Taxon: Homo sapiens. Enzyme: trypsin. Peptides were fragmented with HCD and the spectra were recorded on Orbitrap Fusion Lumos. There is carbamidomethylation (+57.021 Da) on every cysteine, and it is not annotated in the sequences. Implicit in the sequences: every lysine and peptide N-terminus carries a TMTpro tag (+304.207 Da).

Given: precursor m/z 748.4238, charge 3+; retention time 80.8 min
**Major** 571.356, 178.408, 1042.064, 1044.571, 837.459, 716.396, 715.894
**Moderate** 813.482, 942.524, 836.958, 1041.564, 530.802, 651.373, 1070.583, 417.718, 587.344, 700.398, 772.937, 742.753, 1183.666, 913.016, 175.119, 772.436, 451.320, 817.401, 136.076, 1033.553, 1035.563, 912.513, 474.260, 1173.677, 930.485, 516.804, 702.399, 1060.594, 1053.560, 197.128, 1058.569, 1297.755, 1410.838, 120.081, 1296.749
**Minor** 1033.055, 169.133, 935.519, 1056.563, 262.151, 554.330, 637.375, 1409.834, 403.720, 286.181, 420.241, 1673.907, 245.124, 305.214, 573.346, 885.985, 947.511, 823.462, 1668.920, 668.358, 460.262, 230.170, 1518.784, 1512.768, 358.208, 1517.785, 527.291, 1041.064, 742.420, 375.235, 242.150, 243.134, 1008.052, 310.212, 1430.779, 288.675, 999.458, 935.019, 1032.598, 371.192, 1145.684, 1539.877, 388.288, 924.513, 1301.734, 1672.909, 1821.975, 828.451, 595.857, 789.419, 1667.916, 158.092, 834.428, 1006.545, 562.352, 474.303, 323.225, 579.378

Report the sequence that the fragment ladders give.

Taking the precursor at m/z 748.4238 with its charge of 3+, we get a neutral mass of 2242.250 Da.

y series, read from the C-terminus, starting from water plus a proton (19.018):
y1 175.119: +156.101 = R
y2 262.151: +87.032 = S
y3 375.235: +113.084 = L/I
y4 474.303: +99.068 = V
y5 571.356: +97.053 = P
y6 700.398: +129.042 = E
y7 813.482: +113.084 = L/I
y8 942.524: +129.042 = E
y9 1070.583: +128.059 = Q
y10 1183.666: +113.083 = L/I
y11 1296.749: +113.083 = L/I
y12 1409.834: +113.085 = L/I
y14 1667.916: +258.082 = tentatively E + E
Step from the final y ion to the whole peptide (MH+): 575.34 = a gap (could be D + R, after taking off the terminal +304.21, in either order)

For the b series, read from the N-terminus and start from a proton (1.007):
b1 420.241: +419.234 = D with the terminal +304.21
b(n) 834.428: +414.187 = unidentified residues
b(n) 947.511: +113.083 = L/I
b(n) 1060.594: +113.083 = L/I
b(n) 1173.677: +113.083 = L/I
b(n) 1301.734: +128.057 = Q
b(n) 1430.779: +129.045 = E
b(n) 1672.909: +242.130 = a gap (could be E + L/I, in either order)

Across the two ladders, b 420.241 to the complement of y 1667.916: 156.11 = R

Combined: DR[258.082]LLLQELEPVLSR. These steps give only the mass of each gap. Read L as L or I.

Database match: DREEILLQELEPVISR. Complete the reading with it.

- EE: calculated 258.085, observed 258.082
Its calculated mass is 2242.249 Da, and the precursor gives 2242.250.

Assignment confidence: 99%
Assigned peaks: 175.12 is y1; 262.15 is y2; 375.24 is y3; 474.30 is y4; 571.36 is y5; 286.18 is y5^2; 700.40 is y6; 813.48 is y7; 942.52 is y8; 1070.58 is y9; 1183.67 is y10; 1296.75 is y11; 1409.83 is y12; 1667.92 is y14; 912.51 is y15^2; 420.24 is b1; 288.68 is b2^2; 834.43 is b4; 417.72 is b4^2; 947.51 is b5; 474.26 is b5^2; 1060.59 is b6; 530.80 is b6^2; 1173.68 is b7; 587.34 is b7^2; 1301.73 is b8; 651.37 is b8^2; 1430.78 is b9; 715.89 is b9^2; 772.44 is b10^2; 1672.91 is b11; 836.96 is b11^2; 935.02 is b13^2; 158.09 is y1-NH3; 245.12 is y2-NH3; 358.21 is y3-NH3; 554.33 is y5-NH3; 924.51 is y8-H2O; 1053.56 is y9-NH3; 817.40 is b4-NH3; 930.49 is b5-NH3; 828.45 is b11-NH3^2; 1032.60 is a6; 1145.68 is a7; 742.42 is parent-H2O^3; 742.75 is parent-NH3^3; 169.13 is internal PV-CO; 197.13 is internal PV; 242.15 is internal LQ; 243.13 is internal EI; 310.21 is internal PVI; 371.19 is internal LQE; 305.21 is cleaved tag; 716.40 is b9^2+i; 772.94 is b10^2+i; 837.46 is b11^2+i; 913.02 is y15^2+i; 935.52 is b13^2+i; 1297.76 is y11+i; 1410.84 is y12+i; 1668.92 is y14+i; 1673.91 is b11+i